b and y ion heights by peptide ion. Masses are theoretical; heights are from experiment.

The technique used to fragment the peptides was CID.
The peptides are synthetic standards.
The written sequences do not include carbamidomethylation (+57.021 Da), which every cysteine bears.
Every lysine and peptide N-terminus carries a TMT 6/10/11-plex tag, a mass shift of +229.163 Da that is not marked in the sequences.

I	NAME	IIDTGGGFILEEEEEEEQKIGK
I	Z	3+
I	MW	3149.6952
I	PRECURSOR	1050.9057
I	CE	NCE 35
Ion m/z | I(rel) % | Ion
:-: | :-: | :-:
343.254 | 11 | b1
376.276 | 4 | y1
433.297 | 19 | y2
452.323 | 5 | y4++
456.338 | 8 | b2
516.352 | 11 | y5++
546.381 | 14 | y3
571.365 | 50 | b3
580.874 | 9 | y6++
645.395 | 8 | y7++
672.413 | 5 | b4
709.916 | 10 | y8++
729.434 | 3 | b5
774.438 | 11 | y9++
786.456 | 5 | b6
838.959 | 10 | y10++
843.477 | 9 | b7
903.639 | 20 | y4
968.002 | 7 | y12++
990.546 | 17 | b8
1024.544 | 10 | y13++
1031.698 | 7 | y5
1081.086 | 3 | y14++
1103.630 | 17 | b9
1154.620 | 7 | y15++
1160.740 | 6 | y6
1183.131 | 8 | y16++
1211.641 | 3 | y17++
1216.714 | 8 | b10
1240.152 | 15 | y18++
1289.783 | 6 | y7
1290.676 | 100 | y19++
1303.168 | 32 | b19++
1345.756 | 15 | b11
1348.189 | 32 | y20++
1359.710 | 30 | b20++
1388.221 | 9 | b21++
1404.731 | 38 | y21++
1418.826 | 6 | y8
1474.799 | 8 | b12
1547.868 | 4 | y9
1603.842 | 4 | b13
1676.911 | 4 | y10
1732.884 | 5 | b14
1805.953 | 2 | y11
1861.927 | 3 | b15
1934.996 | 2 | y12
1990.969 | 1 | b16

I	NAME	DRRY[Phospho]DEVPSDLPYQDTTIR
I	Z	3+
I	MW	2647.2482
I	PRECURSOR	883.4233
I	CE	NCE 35
Ion m/z | I(rel) % | Ion
:-: | :-: | :-:
345.197 | 14 | b1
389.251 | 1 | y3
450.718 | 3 | b4++
490.298 | 19 | y4
497.254 | 2 | y8++
508.232 | 25 | b5++
572.753 | 18 | b6++
605.325 | 3 | y5
622.287 | 15 | b7++
670.814 | 1 | b8++
703.352 | 4 | y12++
714.330 | 6 | b9++
733.384 | 3 | y6
771.843 | 100 | b10++
828.385 | 22 | b11++
874.921 | 2 | y15++
896.447 | 3 | y7
900.429 | 1 | b4
958.443 | 2 | b13++
993.500 | 29 | y8
1015.456 | 3 | b5
1022.472 | 3 | b14++
1079.986 | 23 | b15++
1106.584 | 55 | y9
1144.499 | 3 | b6
1152.536 | 23 | y18++
1181.034 | 1 | b17++
1221.611 | 3 | y10
1237.576 | 3 | b18++
1243.567 | 4 | b7
1308.643 | 1 | y11
1405.696 | 12 | y12
1504.764 | 3 | y13
1542.679 | 1 | b10
1633.807 | 7 | y14

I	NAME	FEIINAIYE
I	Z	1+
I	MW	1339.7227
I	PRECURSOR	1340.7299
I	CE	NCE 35
Ion m/z | I(rel) % | Ion
:-: | :-: | :-:
377.239 | 2 | b1
506.281 | 33 | b2
609.288 | 4 | y5
619.365 | 40 | b3
732.449 | 33 | b4
846.492 | 46 | b5
917.529 | 100 | b6
1030.613 | 96 | b7
1193.677 | 33 | b8

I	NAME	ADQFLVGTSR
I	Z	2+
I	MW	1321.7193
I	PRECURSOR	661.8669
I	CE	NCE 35
Ion m/z | I(rel) % | Ion
:-: | :-: | :-:
262.151 | 3 | y2
301.207 | 13 | b1
363.199 | 1 | y3
416.234 | 100 | b2
420.220 | 13 | y4
519.289 | 10 | y5
544.293 | 13 | b3
632.373 | 10 | y6
691.361 | 20 | b4
779.441 | 10 | y7
804.445 | 39 | b5
903.514 | 38 | b6
907.500 | 78 | y8
960.535 | 10 | b7
1022.527 | 16 | y9
1061.583 | 7 | b8
1148.615 | 8 | b9